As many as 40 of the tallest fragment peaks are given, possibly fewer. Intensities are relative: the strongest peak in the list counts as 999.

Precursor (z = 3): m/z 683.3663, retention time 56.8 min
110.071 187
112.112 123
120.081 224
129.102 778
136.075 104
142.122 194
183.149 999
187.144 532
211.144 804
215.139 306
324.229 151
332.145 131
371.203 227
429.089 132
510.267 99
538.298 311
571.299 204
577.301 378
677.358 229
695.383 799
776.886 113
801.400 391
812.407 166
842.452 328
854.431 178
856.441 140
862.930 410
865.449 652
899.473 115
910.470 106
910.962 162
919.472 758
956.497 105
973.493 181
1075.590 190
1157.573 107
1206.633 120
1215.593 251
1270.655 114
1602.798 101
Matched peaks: 110.071 imm(H), 112.112 a1, 120.081 imm(F), 129.102 y1-H2O, 183.149 a2, 187.144 int(LT-CO), 211.144 b2, 215.139 int(LT), 324.229 b3, 371.203 y3, 538.298 b10^2, 677.358 b12^2, 695.383 y6, 776.886 y13^2, 812.407 y14^2, 842.452 y7, 862.930 y15^2, 910.470 y16-H2O^2, 910.962 y16-NH3^2, 919.472 y16^2, 973.493 y8, 1075.590 b10, 1206.633 b11, 1215.593 y10
Sequence: (+26)-LALTASHINQMFPNIHSK (prob. 70%); or another sequence or form (prob. 30%)
Measured neutral mass: 2047.077 Da

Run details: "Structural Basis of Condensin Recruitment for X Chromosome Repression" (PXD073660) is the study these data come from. Taxon: Caenorhabditis elegans. Conditions of this sample: treatment: BS3 cross-linking; dose: 0.5 mM BS3; extract: in-gel trypsin digest of cross-linked bands. Proteins were cut into peptides with trypsin. Source instrument: Orbitrap Ascend.